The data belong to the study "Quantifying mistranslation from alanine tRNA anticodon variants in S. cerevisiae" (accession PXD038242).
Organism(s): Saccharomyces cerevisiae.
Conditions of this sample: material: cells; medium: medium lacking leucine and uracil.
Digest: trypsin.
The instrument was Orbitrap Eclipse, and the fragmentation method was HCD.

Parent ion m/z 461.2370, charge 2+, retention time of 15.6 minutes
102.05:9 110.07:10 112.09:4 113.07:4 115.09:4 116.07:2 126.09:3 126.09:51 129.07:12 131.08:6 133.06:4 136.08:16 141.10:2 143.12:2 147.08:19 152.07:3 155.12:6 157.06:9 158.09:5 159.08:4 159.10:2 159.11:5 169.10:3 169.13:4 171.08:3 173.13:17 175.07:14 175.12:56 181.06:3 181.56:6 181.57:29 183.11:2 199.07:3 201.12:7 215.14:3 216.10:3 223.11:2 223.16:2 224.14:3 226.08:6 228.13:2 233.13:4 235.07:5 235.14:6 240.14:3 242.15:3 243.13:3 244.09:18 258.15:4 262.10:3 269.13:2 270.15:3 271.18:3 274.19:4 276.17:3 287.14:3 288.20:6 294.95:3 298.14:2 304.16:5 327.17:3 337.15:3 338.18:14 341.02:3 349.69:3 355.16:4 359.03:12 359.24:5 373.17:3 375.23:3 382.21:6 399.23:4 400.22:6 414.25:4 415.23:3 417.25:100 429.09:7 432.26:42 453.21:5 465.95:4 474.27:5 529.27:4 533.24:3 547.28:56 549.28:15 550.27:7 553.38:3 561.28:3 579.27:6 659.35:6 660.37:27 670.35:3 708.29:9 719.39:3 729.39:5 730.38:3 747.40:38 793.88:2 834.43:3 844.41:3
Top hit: SSSLDGTVR
Confidence: near certain, 99%
Alternative assignments: n/a
PTMs: none
Elemental formula: C36H64N12O16
Precursor error: +3.4 ppm
Explained intensity: 38%
Protein's organism: Saccharomyces cerevisiae
Measured neutral mass: 920.459 Da
Peptide ends: one end was not made by the enzyme
Fragment matches: 175.12 -> y1+ | 547.28 -> y5+ | 432.26 -> y4+ | 747.40 -> y7+ | 660.37 -> y6+ | 147.08 -> a2+ | 244.09 -> b3-H2O+ | 175.07 -> b2+ | 157.06 -> b2-H2O+ | 158.09 -> y1-NH3+ | 729.39 -> y7-H2O+ | 414.25 -> y4-H2O+ | 112.09 -> imm R-NH3 | 274.19 -> y2+ | 529.27 -> y5-H2O+ | 258.15 -> internal GTV | 415.23 -> y4-NH3+ | 375.23 -> y3+ | 240.14 -> internal GTV-H2O | 834.43 -> y8+ | 373.17 -> internal SLDG | 262.10 -> b3+